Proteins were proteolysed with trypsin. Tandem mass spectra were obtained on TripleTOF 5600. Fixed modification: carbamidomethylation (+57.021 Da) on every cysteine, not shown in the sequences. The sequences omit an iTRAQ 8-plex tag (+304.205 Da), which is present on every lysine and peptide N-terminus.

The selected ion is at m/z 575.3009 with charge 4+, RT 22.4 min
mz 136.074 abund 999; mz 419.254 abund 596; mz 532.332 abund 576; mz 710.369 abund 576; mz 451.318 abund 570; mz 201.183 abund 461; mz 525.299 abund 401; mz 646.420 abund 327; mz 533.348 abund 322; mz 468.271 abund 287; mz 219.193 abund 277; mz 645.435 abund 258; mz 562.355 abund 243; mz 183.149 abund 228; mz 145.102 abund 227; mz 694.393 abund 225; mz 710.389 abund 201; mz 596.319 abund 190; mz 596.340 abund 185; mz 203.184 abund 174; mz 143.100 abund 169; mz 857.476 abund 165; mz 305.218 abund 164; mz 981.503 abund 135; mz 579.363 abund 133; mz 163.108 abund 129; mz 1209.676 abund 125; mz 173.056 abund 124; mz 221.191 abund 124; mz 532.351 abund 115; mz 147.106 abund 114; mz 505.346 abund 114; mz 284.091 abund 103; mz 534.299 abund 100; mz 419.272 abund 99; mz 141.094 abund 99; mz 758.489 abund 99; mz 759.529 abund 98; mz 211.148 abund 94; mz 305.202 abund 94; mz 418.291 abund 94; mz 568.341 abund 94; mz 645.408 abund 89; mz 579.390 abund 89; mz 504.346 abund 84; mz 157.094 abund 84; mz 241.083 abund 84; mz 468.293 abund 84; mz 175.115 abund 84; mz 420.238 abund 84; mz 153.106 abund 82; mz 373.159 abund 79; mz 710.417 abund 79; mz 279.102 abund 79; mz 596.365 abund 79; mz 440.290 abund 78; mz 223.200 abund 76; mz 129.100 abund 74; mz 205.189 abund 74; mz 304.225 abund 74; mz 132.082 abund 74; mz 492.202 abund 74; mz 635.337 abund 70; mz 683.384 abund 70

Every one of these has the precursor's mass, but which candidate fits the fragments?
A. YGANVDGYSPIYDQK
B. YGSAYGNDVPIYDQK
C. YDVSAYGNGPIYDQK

(A)
Matches (b and y ions) = 9 for A, 6 for B and 5 for C.

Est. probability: 0.99
Identified fragments: 136.074: imm Y, 710.369: b(4), 451.318: y(1), 525.299: b(2), 468.271: b(1), 562.355: y(2)-NH3, 694.393: y(3), 596.340: b(3), 857.476: y(4), 981.503: b(7), 534.299: y(6)++, 568.341: a(3), 420.238: y(4)-H2O++